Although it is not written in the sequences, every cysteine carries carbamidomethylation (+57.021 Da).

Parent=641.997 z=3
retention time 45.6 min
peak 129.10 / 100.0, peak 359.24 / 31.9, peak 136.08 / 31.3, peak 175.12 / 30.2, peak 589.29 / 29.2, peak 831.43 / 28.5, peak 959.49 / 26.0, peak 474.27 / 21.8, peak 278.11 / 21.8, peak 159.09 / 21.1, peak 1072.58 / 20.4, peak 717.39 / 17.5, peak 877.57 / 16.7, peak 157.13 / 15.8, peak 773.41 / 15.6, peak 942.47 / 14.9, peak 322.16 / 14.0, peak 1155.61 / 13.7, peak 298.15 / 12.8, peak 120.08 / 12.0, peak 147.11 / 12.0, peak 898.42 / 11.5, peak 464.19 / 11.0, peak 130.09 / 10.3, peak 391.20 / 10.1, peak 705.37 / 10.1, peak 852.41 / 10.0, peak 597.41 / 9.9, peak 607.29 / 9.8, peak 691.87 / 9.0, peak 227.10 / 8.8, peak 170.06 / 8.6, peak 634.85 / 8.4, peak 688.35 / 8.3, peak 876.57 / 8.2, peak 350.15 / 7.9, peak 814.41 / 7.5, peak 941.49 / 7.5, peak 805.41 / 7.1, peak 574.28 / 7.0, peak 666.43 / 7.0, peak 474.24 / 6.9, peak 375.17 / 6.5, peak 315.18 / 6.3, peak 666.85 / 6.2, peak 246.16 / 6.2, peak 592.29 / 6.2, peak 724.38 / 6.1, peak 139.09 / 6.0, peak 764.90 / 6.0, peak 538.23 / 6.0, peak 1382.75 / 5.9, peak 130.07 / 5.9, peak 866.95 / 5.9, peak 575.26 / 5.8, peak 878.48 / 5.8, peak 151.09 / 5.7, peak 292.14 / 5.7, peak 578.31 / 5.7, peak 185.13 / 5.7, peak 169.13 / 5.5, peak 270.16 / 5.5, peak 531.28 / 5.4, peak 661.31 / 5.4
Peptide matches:
- KWYNLM[+15.9949]IQNKDDLAR | near certain, 99%
Modifications: oxidation on M6; Theoretical neutral mass: 1922.9673 Da; Share of listed intensity explained: 61%; Organism: Homo sapiens; Observed mass: 1922.969 Da; Residues whose order the peaks leave open: K1-W2, Y3-N4
Assigned peaks:
- imm. Y, 136.08
- internal-LA-28, 157.13
- imm. W, 159.09
- y1, 175.12
- internal-LA, 185.13
- y2, 246.16
- internal-YN, 278.11
- b2-17, 298.15
- b2, 315.18
- internal-WY-28, 322.16
- internal-WY, 350.15
- y3, 359.24
- internal-NLM[+15.9949], 375.17
- internal-YNL, 391.20
- internal-WYN, 464.19
- y4, 474.27
- internal-YNLM[+15.9949], 538.23
- b4-17, 575.26
- y5, 589.29
- b4, 592.29
- y11-64^2, 634.85
- y11^2, 666.85
- b5-17, 688.35
- b5, 705.37
- y6, 717.39
- y13-64^2, 773.41
- y13^2, 805.41
- y7-17, 814.41
- y7, 831.43
- b6, 852.41
- y8-18, 941.49
- y8-17, 942.47
- y8, 959.49
- y9, 1072.58
- y10-64, 1155.61

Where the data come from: Organism of origin: Homo sapiens. Experimental condition: clinical group: histologically normal; time: fetal; material: ovary; extract: basic reversed-phase peptide fractionation; method: basic reversed-phase fractionation, LTQ Orbitrap Elite; fraction: 01. Proteolysis was carried out with trypsin. Ions fragmented via HCD.